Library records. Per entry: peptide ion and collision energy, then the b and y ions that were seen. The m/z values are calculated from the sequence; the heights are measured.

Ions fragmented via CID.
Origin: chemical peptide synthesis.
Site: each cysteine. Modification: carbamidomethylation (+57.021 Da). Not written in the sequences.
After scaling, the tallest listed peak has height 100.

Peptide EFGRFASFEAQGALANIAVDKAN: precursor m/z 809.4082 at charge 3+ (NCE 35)
277.118 <1> <b2+>
319.158 <1> <b5++>
332.193 <1> <y3+>
334.140 <1> <b3+>
354.677 <1> <b6++>
365.708 <1> <y7++>
398.193 <1> <b7++>
422.730 <1> <y8++>
447.220 <4> <y4+>
458.248 <1> <y9++>
471.727 <1> <b8++>
490.241 <1> <b4+>
536.248 <1> <b9++>
546.288 <4> <y5+>
550.309 <1> <y11++>
571.767 <2> <b10++>
617.325 <7> <y6+>
635.796 <4> <b11++>
637.309 <3> <b5+>
642.849 <2> <y13++>
664.307 <2> <b12++>
678.367 <3> <y14++>
699.826 <7> <b13++>
730.409 <3> <y7+>
742.889 <9> <y15++>
756.367 <12> <b14++>
791.886 <17> <b15++>
795.378 <2> <b7+>
816.423 <1> <y16++>
844.452 <4> <y8+>
848.908 <3> <b16++>
895.458 <1> <y18++>
905.450 <19> <b17++>
915.489 <4> <y9+>
940.968 <18> <b18++>
942.447 <3> <b8+>
990.502 <31> <b19++>
1028.573 <5> <y10+>
1047.042 <1> <y20++>
1048.016 <16> <b20++>
1071.489 <1> <b9+>
1075.553 <1> <y21++>
1099.611 <2> <y11+>
1112.063 <46> <b21++>
1142.526 <2> <b10+>
1147.582 <100> <b22++>
1149.087 <19> <y22++>
1156.632 <2> <y12+>
1270.585 <1> <b11+>
1284.691 <1> <y13+>
1327.607 <1> <b12+>
1355.728 <1> <y14+>
1398.644 <1> <b13+>
1484.770 <1> <y15+>
1511.728 <1> <b14+>
1582.765 <1> <b15+>
1631.839 <1> <y16+>

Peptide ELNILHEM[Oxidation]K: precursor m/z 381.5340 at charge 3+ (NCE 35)
147.113 <1> <y1+>
243.134 <1> <b2+>
280.628 <4> <y4++>
294.148 <1> <y2+>
337.171 <100> <y5++>
357.177 <1> <b3+>
393.713 <49> <y6++>
425.227 <4> <b7++>
450.734 <29> <y7++>
470.261 <1> <b4+>
498.745 <1> <b8++>
507.276 <1> <y8++>
560.250 <1> <y4+>
583.345 <1> <b5+>
673.334 <1> <y5+>

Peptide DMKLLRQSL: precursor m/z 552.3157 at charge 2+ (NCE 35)
219.134 <9> <y2+>
247.075 <3> <b2+>
252.150 <1> <y4++>
347.193 <2> <y3+>
365.235 <1> <y6++>
375.170 <6> <b3+>
379.223 <1> <b6++>
429.282 <86> <y7++>
443.252 <7> <b7++>
486.768 <18> <b8++>
488.254 <31> <b4+>
503.294 <33> <y4+>
601.338 <10> <b5+>
616.378 <78> <y5+>
729.462 <100> <y6+>
757.439 <10> <b6+>
857.557 <15> <y7+>
885.497 <4> <b7+>
972.530 <1> <b8+>
988.597 <1> <y8+>

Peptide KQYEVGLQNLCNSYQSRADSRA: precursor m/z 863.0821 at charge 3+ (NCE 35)
246.156 <1> <y2+>
257.161 <1> <b2+>
260.130 <1> <y5++>
275.137 <1> <b4++>
324.671 <1> <b5++>
333.188 <25> <y3+>
338.180 <1> <y6++>
381.696 <1> <y7++>
409.724 <1> <b7++>
420.224 <1> <b3+>
448.215 <1> <y4+>
519.252 <1> <y5+>
527.257 <1> <y9++>
549.267 <2> <b4+>
570.773 <1> <y10++>
587.317 <1> <b10++>
627.795 <10> <y11++>
648.335 <4> <b5+>
667.332 <1> <b11++>
675.353 <2> <y6+>
705.357 <2> <b6+>
707.810 <9> <y12++>
724.354 <1> <b12++>
762.385 <1> <y7+>
764.352 <4> <y13++>
767.870 <1> <b13++>
818.441 <18> <b7+>
821.374 <12> <y14++>
849.401 <3> <b14++>
885.403 <13> <y15++>
890.444 <1> <y8+>
913.431 <1> <b15++>
941.945 <5> <y16++>
946.499 <3> <b8+>
956.947 <1> <b16++>
970.456 <71> <y17++>
1019.990 <42> <y18++>
1034.997 <1> <b17++>
1053.507 <1> <y9+>
1060.542 <1> <b9+>
1070.516 <1> <b18++>
1084.511 <30> <y19++>
1128.029 <82> <b19++>
1140.539 <1> <y10+>
1166.043 <100> <y20++>
1173.626 <1> <b10+>
1230.072 <45> <y21++>
1249.596 <1> <b21++>
1254.582 <2> <y11+>
1333.657 <1> <b11+>
1447.700 <1> <b12+>
1697.795 <1> <b14+>
1825.854 <1> <b15+>

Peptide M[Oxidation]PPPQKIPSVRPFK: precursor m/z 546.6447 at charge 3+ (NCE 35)
196.121 <1> <y3++>
245.095 <7> <b2+>
274.171 <1> <y4++>
294.181 <2> <y2+>
342.148 <5> <b3+>
348.181 <5> <b6++>
367.221 <2> <y6++>
391.234 <18> <y3+>
404.723 <17> <b7++>
415.748 <41> <y7++>
439.201 <7> <b4+>
453.249 <6> <b8++>
472.290 <10> <y8++>
536.337 <5> <y9++>
547.335 <1> <y4+>
567.260 <8> <b5+>
600.367 <3> <y10++>
624.350 <22> <b11++>
646.404 <5> <y5+>
648.893 <9> <y11++>
672.876 <3> <b12++>
695.354 <18> <b6+>
697.419 <100> <y12++>
733.436 <8> <y6+>
745.946 <13> <y13++>
746.411 <17> <b13++>
808.439 <12> <b7+>
830.488 <62> <y7+>
905.491 <1> <b8+>
943.572 <1> <y8+>
992.523 <1> <b9+>
1071.667 <1> <y9+>

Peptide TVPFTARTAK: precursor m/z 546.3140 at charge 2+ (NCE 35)
201.123 <1> <b2+>
218.150 <1> <y2+>
298.176 <1> <b3+>
319.198 <1> <y3+>
324.195 <1> <y6++>
387.219 <1> <b7++>
437.743 <5> <b8++>
446.256 <100> <y8++>
473.261 <1> <b9++>
475.299 <1> <y4+>
495.790 <1> <y9++>
617.329 <1> <b6+>
647.383 <2> <y6+>
773.430 <1> <b7+>
794.452 <1> <y7+>
874.478 <1> <b8+>
891.505 <10> <y8+>
945.515 <1> <b9+>

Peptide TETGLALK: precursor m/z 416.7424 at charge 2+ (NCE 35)
147.113 <3> <y1+>
231.098 <41> <b2+>
251.173 <1> <y5++>
260.197 <3> <y2+>
301.697 <1> <y6++>
331.234 <6> <y3+>
332.145 <9> <b3+>
366.219 <1> <y7++>
444.318 <3> <y4+>
501.340 <23> <y5+>
502.251 <9> <b5+>
573.288 <2> <b6+>
602.387 <100> <y6+>
686.372 <2> <b7+>
731.430 <3> <y7+>

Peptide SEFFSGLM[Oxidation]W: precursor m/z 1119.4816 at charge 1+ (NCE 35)
352.133 <9> <y2+>
364.150 <2> <b3+>
465.217 <9> <y3+>
511.219 <1> <b4+>
522.238 <14> <y4+>
598.251 <5> <b5+>
609.270 <41> <y5+>
655.272 <5> <b6+>
756.339 <32> <y6+>
768.356 <59> <b7+>
903.407 <46> <y7+>
915.392 <100> <b8+>

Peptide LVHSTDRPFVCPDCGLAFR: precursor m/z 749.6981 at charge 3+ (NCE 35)
213.160 <1> <b2+>
219.129 <1> <b4++>
282.169 <1> <y5++>
322.187 <1> <y2+>
327.166 <1> <b6++>
350.219 <12> <b3+>
362.184 <1> <y6++>
393.224 <2> <y3+>
405.217 <1> <b7++>
419.697 <1> <y7++>
437.251 <4> <b4+>
453.743 <2> <b8++>
468.224 <7> <y8++>
506.309 <2> <y4+>
527.277 <5> <b9++>
538.298 <2> <b5+>
548.239 <8> <y9++>
563.330 <4> <y5+>
576.812 <8> <b10++>
653.325 <3> <b6+>
656.827 <28> <b11++>
671.308 <2> <y11++>
705.353 <2> <b12++>
719.834 <4> <y12++>
723.361 <18> <y6+>
762.867 <2> <b13++>
797.885 <7> <y13++>
809.426 <2> <b7+>
838.388 <3> <y7+>
842.882 <1> <b14++>
855.398 <19> <y14++>
871.393 <3> <b15++>
905.922 <32> <y15++>
906.479 <32> <b8+>
927.935 <2> <b16++>
935.440 <25> <y8+>
949.438 <100> <y16++>
963.453 <3> <b17++>
1017.967 <38> <y17++>
1036.988 <1> <b18++>
1053.548 <2> <b9+>
1067.501 <1> <y18++>
1095.471 <6> <y9+>
1152.616 <5> <b10+>
1194.539 <1> <y10+>
1312.647 <3> <b11+>
1341.608 <1> <y11+>
1409.699 <1> <b12+>
1438.661 <1> <y12+>
1524.726 <1> <b13+>
1594.762 <1> <y13+>

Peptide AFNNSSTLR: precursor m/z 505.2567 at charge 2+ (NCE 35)
175.119 <7> <y1+>
219.113 <29> <b2+>
282.161 <1> <y5++>
288.203 <9> <y2+>
333.156 <8> <b3+>
339.182 <1> <y6++>
389.251 <15> <y3+>
396.204 <26> <y7++>
447.199 <13> <b4+>
469.738 <20> <y8++>
476.283 <35> <y4+>
534.231 <13> <b5+>
563.315 <34> <y5+>
621.263 <3> <b6+>
677.358 <33> <y6+>
722.310 <2> <b7+>
791.401 <100> <y7+>
835.394 <4> <b8+>
938.469 <1> <y8+>

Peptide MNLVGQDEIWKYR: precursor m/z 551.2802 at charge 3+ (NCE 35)
169.595 <1> <y2++>
175.119 <1> <y1+>
246.091 <16> <b2+>
326.682 <1> <y4++>
338.182 <1> <y2+>
359.175 <17> <b3+>
383.224 <1> <y5++>
447.745 <2> <y6++>
458.243 <8> <b4+>
466.277 <1> <y3+>
505.259 <3> <y7++>
515.265 <1> <b5+>
569.288 <3> <y8++>
597.799 <100> <y9++>
643.323 <1> <b6+>
647.333 <71> <y10++>
652.357 <1> <y4+>
703.875 <68> <y11++>
739.361 <1> <b12++>
758.350 <1> <b7+>
760.896 <35> <y12++>
765.441 <1> <y5+>
887.393 <1> <b8+>
894.483 <1> <y6+>
1000.477 <1> <b9+>
1009.510 <1> <y7+>
1194.590 <1> <y9+>

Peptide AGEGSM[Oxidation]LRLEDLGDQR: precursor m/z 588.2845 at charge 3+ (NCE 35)
175.119 <1> <y1+>
238.117 <1> <y4++>
258.108 <5> <b3+>
294.659 <2> <y5++>
303.178 <32> <y2+>
315.130 <2> <b4+>
352.172 <1> <y6++>
402.162 <2> <b5+>
409.695 <6> <b8++>
416.693 <1> <y7++>
418.204 <5> <y3+>
466.237 <4> <b9++>
473.235 <4> <y8++>
475.226 <37> <y4+>
530.758 <15> <b10++>
549.197 <4> <b6+>
551.286 <19> <y9++>
588.272 <1> <b11++>
588.310 <1> <y5+>
607.828 <19> <y10++>
644.814 <31> <b12++>
662.281 <3> <b7+>
673.324 <6> <b13++>
681.346 <13> <y11++>
703.337 <20> <y6+>
724.862 <22> <y12++>
730.838 <29> <b14++>
753.372 <100> <y13++>
794.867 <1> <b15++>
817.894 <29> <y14++>
818.383 <29> <b8+>
832.380 <10> <y7+>
846.404 <17> <y15++>
931.467 <2> <b9+>
945.464 <4> <y8+>
1060.509 <2> <b10+>
1101.565 <1> <y9+>
1175.536 <1> <b11+>
1288.620 <1> <b12+>